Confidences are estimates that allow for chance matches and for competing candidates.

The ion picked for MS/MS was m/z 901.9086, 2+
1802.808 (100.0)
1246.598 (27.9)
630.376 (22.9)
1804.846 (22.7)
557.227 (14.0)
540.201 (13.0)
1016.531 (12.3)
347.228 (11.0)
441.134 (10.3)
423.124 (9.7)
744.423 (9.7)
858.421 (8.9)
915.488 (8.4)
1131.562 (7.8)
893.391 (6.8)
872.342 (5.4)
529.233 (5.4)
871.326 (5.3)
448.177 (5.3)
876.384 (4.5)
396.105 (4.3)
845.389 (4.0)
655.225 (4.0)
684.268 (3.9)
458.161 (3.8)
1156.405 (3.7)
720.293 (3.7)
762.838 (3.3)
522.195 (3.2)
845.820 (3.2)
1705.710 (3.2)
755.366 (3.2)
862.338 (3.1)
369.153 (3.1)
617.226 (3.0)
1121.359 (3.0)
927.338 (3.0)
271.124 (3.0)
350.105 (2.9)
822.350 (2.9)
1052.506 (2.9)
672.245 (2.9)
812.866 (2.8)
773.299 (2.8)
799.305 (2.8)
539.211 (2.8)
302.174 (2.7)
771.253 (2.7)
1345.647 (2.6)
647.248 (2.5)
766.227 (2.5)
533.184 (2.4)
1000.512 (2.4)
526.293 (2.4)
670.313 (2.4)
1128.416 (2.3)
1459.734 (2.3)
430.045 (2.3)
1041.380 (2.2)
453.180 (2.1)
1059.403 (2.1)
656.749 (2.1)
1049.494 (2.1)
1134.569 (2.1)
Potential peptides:
1. GGGDGNVDDTGNNPSVSLK (fairly confident)
Mods: none
Chemical formula: C71H115N23O32
Calculated monoisotopic mass: 1801.8078 Da
Precursor mass error: -2.9 ppm
Explained intensity: 62%
Backbone bonds with an ion: 8 of 18
From protein: Transcriptional regulator ATRX (Atrx, Q61687)
Measured neutral mass: 1801.803 Da
Annotated peaks: y3 (347.23) | b6-NH3 (441.13) | b6 (458.16) | a7 (529.23) | b7-H2O (539.21) | b7-NH3 (540.20) | b7 (557.23) | y6 (630.38) | b8-NH3 (655.23) | y7 (744.42) | p-NH3^2 (893.39) | y9 (915.49) | b11-H2O (927.34) | y10 (1016.53) | b12-H2O (1041.38) | b12 (1059.40) | y11 (1131.56) | b13-NH3 (1156.41) | y12 (1246.60) | y13 (1345.65) | p (1802.81)

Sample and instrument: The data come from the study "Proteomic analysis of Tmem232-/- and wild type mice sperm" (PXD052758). Material from Mus musculus was analysed. The peptides result from digestion with trypsin. Mass spectrometer: timsTOF Pro. Charge deconvolution was applied to those fragments whose charge was readable.